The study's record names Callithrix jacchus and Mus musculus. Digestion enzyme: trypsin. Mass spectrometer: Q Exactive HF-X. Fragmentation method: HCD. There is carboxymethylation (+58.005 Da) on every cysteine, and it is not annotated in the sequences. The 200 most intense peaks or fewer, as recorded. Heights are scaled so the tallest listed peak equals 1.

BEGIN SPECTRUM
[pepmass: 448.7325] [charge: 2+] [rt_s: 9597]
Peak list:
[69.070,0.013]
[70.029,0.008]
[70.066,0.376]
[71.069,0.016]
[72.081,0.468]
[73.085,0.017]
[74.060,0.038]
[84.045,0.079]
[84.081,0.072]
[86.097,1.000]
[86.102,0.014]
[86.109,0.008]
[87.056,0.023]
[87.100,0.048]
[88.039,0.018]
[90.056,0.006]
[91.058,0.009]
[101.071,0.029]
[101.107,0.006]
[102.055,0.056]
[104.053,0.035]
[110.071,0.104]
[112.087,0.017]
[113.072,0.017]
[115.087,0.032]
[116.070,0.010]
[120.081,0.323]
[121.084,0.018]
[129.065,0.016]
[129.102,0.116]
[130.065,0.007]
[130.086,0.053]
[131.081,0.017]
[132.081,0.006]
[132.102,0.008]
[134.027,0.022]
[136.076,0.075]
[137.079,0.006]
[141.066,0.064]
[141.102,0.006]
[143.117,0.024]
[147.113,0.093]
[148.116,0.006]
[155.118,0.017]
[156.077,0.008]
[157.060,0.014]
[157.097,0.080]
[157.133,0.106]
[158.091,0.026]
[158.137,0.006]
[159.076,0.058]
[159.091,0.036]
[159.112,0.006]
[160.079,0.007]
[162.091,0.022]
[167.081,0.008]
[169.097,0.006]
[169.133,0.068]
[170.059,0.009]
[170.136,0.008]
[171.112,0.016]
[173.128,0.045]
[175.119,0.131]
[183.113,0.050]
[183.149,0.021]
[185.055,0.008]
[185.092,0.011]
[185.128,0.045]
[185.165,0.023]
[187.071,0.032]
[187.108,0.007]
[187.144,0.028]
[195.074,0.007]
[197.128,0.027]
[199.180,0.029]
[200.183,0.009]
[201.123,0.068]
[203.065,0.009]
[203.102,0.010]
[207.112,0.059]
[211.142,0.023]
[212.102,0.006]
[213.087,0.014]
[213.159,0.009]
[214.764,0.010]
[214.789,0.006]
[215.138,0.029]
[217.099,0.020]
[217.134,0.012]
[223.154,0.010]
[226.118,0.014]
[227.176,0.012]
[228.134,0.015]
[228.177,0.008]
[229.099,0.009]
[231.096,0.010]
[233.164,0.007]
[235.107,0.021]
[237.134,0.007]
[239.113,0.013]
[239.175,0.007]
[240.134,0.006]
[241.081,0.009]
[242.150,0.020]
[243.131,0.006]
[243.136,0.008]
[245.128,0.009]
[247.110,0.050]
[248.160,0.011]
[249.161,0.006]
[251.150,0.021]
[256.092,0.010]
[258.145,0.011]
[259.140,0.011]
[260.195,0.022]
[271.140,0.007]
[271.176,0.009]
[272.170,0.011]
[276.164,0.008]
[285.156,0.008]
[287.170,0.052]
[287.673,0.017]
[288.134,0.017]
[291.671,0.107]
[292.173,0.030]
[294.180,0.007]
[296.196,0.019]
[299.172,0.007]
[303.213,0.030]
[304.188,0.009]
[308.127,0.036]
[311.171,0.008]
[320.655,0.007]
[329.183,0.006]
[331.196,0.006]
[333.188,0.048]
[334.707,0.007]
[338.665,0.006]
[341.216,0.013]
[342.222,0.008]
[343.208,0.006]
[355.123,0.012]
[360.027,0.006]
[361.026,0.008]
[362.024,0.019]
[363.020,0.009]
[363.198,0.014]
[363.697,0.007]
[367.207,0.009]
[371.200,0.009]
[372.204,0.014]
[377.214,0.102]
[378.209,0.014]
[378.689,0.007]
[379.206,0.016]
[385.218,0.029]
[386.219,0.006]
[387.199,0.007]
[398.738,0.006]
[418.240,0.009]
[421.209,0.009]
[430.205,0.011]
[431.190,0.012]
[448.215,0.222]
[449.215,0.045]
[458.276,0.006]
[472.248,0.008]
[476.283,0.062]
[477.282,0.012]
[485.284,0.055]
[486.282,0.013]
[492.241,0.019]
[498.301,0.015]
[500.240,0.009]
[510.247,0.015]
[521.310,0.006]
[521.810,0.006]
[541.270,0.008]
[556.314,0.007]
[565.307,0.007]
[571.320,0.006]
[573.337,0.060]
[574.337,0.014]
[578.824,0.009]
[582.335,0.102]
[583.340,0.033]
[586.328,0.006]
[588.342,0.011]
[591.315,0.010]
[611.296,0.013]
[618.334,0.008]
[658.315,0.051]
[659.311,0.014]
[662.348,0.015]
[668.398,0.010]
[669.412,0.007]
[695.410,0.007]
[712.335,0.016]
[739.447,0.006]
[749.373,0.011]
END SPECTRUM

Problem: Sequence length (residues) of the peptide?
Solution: 8 residues in total.

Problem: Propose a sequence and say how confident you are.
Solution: FSAVALCK - highly likely, 95%

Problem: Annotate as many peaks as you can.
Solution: y1 = 147.113, y2 = 308.127, y3 = 421.209, y4 = 492.241, y5 = 591.315, y6 = 662.348, y7 = 749.373, b2 = 235.107, y1-H2O = 129.102, y1-NH3 = 130.086, b2-H2O = 217.099, b3-H2O = 288.134, b4-H2O = 387.199, b6-H2O = 571.320, a2 = 207.112, int SAV-H2O = 240.134, int AVA = 242.150, int SAV = 258.145, int SAVA = 329.183, imm(V) = 72.081, imm(K-NH3) = 84.081, imm(L/I) = 86.097, imm(K) = 101.107, imm(F) = 120.081, imm(V) isotope = 73.085, imm(F) isotope = 121.084, y1 isotope = 148.116